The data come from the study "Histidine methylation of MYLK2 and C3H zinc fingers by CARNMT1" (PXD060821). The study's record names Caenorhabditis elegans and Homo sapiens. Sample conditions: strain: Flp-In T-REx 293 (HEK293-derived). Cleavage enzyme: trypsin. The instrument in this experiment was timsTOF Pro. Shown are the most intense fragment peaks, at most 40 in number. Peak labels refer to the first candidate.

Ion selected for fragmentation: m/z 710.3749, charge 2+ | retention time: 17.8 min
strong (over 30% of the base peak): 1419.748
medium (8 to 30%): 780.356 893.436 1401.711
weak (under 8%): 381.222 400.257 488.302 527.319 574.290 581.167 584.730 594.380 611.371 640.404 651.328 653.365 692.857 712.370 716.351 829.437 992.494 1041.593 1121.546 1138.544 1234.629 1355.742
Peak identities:
y_6 780.36
y_7 893.44
y_8 992.49
y_9 1121.55
y_10 1234.63
b_5 527.32
b_6 640.40
y_6-CH4SO 716.35
y_7-CH4SO 829.44
precursor 1419.75
Call: GKIEVIEIM[Oxidation]TDR, probability 0.90
Elemental formula: C60H106N16O21S
Error: -6.1 ppm
Explained intensity: 75%
Bonds covered: 5 of 11
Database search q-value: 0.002
Precursor neutral mass: 1418.735 Da
Peptide ends: one end was not made by the enzyme